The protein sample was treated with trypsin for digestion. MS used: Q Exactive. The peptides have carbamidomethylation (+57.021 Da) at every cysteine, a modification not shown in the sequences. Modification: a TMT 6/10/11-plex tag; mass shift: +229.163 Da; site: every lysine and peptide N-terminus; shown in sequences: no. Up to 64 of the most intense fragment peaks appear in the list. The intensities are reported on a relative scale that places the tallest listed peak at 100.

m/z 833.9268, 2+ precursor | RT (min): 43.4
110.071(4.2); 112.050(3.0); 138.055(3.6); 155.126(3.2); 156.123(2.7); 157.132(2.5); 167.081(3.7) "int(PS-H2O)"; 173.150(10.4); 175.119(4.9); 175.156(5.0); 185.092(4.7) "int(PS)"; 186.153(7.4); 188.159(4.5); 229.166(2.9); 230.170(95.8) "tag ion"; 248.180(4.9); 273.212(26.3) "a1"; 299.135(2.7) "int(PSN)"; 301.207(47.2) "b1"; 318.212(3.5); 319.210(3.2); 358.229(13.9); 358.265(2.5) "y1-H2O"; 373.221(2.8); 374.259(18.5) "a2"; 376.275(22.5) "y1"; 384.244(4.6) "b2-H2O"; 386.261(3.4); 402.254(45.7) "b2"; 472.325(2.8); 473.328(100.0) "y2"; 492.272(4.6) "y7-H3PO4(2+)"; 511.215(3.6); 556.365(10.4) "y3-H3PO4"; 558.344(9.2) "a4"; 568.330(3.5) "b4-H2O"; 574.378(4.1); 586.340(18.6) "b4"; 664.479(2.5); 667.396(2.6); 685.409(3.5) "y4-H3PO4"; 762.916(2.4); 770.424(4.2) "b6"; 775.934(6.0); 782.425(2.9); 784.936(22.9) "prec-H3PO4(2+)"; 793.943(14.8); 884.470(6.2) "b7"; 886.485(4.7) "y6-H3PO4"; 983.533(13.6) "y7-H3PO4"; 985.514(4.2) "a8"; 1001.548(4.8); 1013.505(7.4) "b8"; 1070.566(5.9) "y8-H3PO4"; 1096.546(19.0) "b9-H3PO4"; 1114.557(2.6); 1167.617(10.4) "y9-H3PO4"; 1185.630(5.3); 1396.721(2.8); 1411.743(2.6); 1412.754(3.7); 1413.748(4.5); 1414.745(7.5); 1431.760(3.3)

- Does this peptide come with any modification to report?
  Yes, specifically phosphorylation on T9.

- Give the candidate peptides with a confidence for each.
  ATPSPSNET[Phospho]PK
How sure: 99%

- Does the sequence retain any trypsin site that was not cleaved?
  None present.

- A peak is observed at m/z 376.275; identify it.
  m/z 376.275 corresponds to y1, i.e. the last residue (K), charge 1+.

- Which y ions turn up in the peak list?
  y1 and y2.